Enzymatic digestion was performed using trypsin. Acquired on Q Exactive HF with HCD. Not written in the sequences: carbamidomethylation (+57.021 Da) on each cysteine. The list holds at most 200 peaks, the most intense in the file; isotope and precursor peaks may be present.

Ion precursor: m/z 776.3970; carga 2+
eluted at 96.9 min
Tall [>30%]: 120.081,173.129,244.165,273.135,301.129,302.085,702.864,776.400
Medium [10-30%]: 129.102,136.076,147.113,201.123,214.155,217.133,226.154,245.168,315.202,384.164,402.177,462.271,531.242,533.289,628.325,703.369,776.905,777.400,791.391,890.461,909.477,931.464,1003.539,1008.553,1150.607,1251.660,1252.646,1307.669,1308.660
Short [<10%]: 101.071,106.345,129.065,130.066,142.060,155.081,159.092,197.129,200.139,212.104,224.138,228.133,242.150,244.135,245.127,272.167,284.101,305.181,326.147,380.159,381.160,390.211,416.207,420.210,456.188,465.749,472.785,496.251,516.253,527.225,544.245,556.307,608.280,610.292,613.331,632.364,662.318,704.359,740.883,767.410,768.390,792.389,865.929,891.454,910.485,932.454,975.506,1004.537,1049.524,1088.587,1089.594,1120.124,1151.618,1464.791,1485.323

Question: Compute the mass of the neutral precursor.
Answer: 1550.779 Da, from (m/z − 1.00728) × 2.

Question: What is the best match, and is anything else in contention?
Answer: FPGGNAVNFSVFAPK (0.90)

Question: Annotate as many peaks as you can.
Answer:
147.11 y1
244.17 y2
315.20 y3
462.27 y4
909.48 y8
1008.55 y9
1307.67 y13
702.86 y14^2+
245.13 b2
544.25 b6
129.10 y1-18
226.15 y2-18
456.19 b5-17
527.23 b6-17
217.13 a2
516.25 a6
776.40 precursor^2+
212.10 int(PGG)
326.15 int(PGGN)
496.25 int(PGGNAV)
120.08 immonium F
245.17 y2 M+1
703.37 y14^2+ M+1
776.91 precursor^2+ M+1
910.49 y8 M+1

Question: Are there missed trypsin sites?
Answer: The peptide contains none.

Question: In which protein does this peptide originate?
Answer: Carbohydrate kinase PfkB domain-containing protein (BSQ49_12375, A0A3Q8CAV6, Liquorilactobacillus hordei), residues 24 to 38.

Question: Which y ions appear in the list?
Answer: y1, y2, y3, y4, y8, y9, y13 and y14.